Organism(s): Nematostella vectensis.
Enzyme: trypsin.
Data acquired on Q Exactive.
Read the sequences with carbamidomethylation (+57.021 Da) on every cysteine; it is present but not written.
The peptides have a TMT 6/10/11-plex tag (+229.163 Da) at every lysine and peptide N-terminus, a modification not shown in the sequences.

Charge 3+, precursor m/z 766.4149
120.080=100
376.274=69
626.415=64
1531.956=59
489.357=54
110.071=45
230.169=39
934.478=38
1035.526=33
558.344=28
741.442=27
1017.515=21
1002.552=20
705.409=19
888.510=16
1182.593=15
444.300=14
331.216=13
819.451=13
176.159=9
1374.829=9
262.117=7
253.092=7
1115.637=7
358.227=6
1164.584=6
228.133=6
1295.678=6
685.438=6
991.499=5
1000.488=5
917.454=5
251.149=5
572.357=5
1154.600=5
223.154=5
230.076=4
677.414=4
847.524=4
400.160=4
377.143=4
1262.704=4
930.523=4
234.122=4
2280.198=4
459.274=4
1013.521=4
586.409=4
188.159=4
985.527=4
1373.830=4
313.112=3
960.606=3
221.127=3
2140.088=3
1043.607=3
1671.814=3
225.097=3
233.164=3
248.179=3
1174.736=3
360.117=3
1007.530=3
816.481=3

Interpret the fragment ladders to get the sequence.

The precursor is at m/z 766.4149, its charge is 3+, and its neutral mass is 2296.223 Da.

Starting from water plus a proton (19.018), the y series reads from the C-terminus:
y1 376.274: +357.256 = K(+229.16)
y2 489.357: +113.083 = L/I
y3 626.415: +137.058 = H
y4 741.442: +115.027 = D
y5 888.510: +147.068 = F
y6 1002.552: +114.042 = N
y7 1115.637: +113.085 = L/I
y8 1262.704: +147.067 = F
From the end of the y ladder to the whole peptide (MH+): 1034.53 = a gap of unknown composition

b ladder (N-terminus first), start = proton (1.007):
b1 331.216: +330.209 = T with the terminal +229.16
b2 444.300: +113.084 = L/I
b3 558.344: +114.044 = N
b4 705.409: +147.065 = F
b5 819.451: +114.042 = N
b6 934.478: +115.027 = D
b7 1035.526: +101.048 = T
b8 1182.593: +147.067 = F
b9 1295.678: +113.085 = L/I
b(n) 1671.814: +376.136 = a gap of unknown composition
Remainder from the last b ion to MH+ minus water: 607.41 = a gap of unknown composition

The peptide in the match is TLNFNDTFLNFDHLK, at 2296.226 Da by calculation. The steps do not tell L from I, so the letters chosen there are not shown by the ladders.

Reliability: 99%
Assigned peaks: 376.274 -> y1 | 489.357 -> y2 | 626.415 -> y3 | 741.442 -> y4 | 888.510 -> y5 | 1002.552 -> y6 | 1115.637 -> y7 | 1262.704 -> y8 | 331.216 -> b1 | 444.300 -> b2 | 558.344 -> b3 | 705.409 -> b4 | 819.451 -> b5 | 934.478 -> b6 | 1035.526 -> b7 | 1182.593 -> b8 | 1295.678 -> b9 | 1671.814 -> b12 | 985.527 -> y6-NH3 | 917.454 -> b6-NH3 | 1017.515 -> b7-H2O | 1164.584 -> b8-H2O | 677.414 -> a4 | 1007.530 -> a7 | 1154.600 -> a8 | 223.154 -> internal-HL-CO | 225.097 -> internal-DH-CO | 228.133 -> internal-LN | 230.076 -> internal-ND | 234.122 -> internal-NF-CO | 251.149 -> internal-HL | 253.092 -> internal-DH | 262.117 -> internal-NF | 377.143 -> internal-FND | 400.160 -> internal-FDH | 110.071 -> imm(H) | 120.080 -> imm(F) | 230.169 -> intact tag